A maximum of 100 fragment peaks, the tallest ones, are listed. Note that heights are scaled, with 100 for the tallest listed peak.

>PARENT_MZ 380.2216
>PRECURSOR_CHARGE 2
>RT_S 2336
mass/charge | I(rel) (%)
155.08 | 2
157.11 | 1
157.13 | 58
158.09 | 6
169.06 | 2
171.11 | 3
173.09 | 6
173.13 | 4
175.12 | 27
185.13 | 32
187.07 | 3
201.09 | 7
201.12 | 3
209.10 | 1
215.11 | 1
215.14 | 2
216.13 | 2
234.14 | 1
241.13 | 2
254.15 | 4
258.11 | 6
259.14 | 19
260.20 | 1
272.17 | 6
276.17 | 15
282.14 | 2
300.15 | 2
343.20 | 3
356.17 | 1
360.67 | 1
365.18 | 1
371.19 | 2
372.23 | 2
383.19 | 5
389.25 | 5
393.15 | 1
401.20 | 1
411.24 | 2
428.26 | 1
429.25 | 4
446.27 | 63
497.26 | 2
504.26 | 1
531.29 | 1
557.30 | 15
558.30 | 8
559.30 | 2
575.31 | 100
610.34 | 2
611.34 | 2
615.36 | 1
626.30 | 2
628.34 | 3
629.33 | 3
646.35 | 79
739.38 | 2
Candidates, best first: {"LAEGITR": "99%"}
Modified residues: none; Elemental formula: C32H58N10O11; Monoisotopic mass: 758.4287 Da; Precursor error: -0.0 ppm; Matched intensity: 89%; Bonds covered: 6 of 6; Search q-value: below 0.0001; Protein match: Enolase (eno, Q5LQL4); Location: 322-328; Organism: Ruegeria pomeroyi; Neutral mass: 758.429 Da
Labelled peaks: 175.12 y1 +R, 276.17 y2 +T, 389.25 y3 +I, 446.27 y4 +G, 575.31 y5 +E, 646.35 y6 +A, 185.13 b2 +LA, 371.19 b4 +EG, 157.11 y1-H2O, 158.09 y1-NH3, 259.14 y2-NH3, 372.23 y3-NH3, 428.26 y4-H2O, 429.25 y4-NH3, 557.30 y5-H2O, 628.34 y6-H2O, 629.33 y6-NH3, 157.13 a2, 343.20 a4, 169.06 internal EG-H2O, 171.11 internal GI, 173.09 internal AE-CO, 187.07 internal EG, 201.09 internal AE, 215.14 internal IT, 258.11 internal AEG, 282.14 internal EGI-H2O, 300.15 internal EGI, 401.20 internal EGIT

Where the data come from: Species in the dataset: Alteromonas macleodii and Ruegeria pomeroyi DSS-3. The sample: strain: DSS-3; material: cells; medium: glucose + acetate. Proteins were proteolysed with trypsin. What were the spectra measured on? Orbitrap Fusion.